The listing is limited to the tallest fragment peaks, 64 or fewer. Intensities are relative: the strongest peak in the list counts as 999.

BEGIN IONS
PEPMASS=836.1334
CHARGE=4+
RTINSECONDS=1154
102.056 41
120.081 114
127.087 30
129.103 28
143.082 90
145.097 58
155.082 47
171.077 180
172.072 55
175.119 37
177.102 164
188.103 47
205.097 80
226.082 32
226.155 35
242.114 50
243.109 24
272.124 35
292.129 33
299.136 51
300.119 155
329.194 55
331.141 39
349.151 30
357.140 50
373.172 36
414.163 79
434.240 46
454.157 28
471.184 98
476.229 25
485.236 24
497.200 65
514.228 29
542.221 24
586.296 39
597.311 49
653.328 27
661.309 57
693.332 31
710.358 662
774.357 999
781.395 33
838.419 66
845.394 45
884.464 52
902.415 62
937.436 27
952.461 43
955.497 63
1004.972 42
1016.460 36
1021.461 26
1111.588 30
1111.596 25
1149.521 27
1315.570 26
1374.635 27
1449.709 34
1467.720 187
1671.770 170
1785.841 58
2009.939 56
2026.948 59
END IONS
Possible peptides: unassigned
Observed mass: 3340.504 Da

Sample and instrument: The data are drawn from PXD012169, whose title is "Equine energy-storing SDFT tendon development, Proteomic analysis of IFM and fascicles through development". The sample comes from Equus caballus. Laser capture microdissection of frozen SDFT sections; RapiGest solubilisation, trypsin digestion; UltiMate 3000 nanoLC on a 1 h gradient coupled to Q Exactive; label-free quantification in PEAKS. The sample: material: superficial digital flexor tendon fascicles; time: 1-2 years. Cleaved with trypsin. Measured on Q Exactive.